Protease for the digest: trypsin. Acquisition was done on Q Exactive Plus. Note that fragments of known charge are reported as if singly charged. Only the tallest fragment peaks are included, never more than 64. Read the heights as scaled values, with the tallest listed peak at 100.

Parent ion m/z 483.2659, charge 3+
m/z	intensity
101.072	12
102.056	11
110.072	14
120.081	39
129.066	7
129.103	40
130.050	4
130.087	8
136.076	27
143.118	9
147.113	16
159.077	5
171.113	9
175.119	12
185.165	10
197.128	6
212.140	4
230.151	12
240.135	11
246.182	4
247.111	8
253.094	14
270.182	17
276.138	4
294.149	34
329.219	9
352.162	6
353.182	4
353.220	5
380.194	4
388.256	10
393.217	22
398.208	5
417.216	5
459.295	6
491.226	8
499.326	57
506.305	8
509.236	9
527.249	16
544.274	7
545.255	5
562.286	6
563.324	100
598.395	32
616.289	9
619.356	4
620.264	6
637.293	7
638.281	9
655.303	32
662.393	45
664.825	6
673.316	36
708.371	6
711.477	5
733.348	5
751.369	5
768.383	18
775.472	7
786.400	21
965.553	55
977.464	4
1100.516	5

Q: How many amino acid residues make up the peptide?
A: 13 amino acid residues.

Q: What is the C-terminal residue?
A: Lysine, i.e. K.

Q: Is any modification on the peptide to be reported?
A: Yes (oxidation on M12).

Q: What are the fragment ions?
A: y1 147.113; y2 294.149; y3 393.217; y4 506.305; y5 563.324; y6 662.393; y7 775.472; b5 545.255; b6 673.316; b7 786.400; y1-H2O 129.103; y1-NH3 130.087; y2-H2O 276.138; y3-CH4SO 329.219; y5-CH4SO 499.326; y6-CH4SO 598.395; y7-CH4SO 711.477; b2-H2O 240.135; b4-H2O 398.208; b5-H2O 527.249; b6-H2O 655.303; b7-H2O 768.383; a1 102.056; a2 230.151; int GL-CO 143.118; int GT 159.077; int GL 171.113; int VM[Oxidation] 247.111; int LVG 270.182; int GLVM[Oxidation] 417.216; immonium Q 101.072

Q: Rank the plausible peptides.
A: EKGTEQLVGLVM[Oxidation]K 0.99

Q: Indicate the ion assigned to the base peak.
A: Assignment for m/z 563.324: y5, i.e. the last 5 residues (GLVMK), charge 1+.

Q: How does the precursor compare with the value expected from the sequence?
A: That is an error of +0.5 ppm, since the calculated m/z is 483.2657.

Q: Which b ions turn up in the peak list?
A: b5, b6 and b7.

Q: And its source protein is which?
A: Aminomethyltransferase (gcvT, A0ABD0C0W8), residues 275 to 287; it is shared, with other genes numbering 1.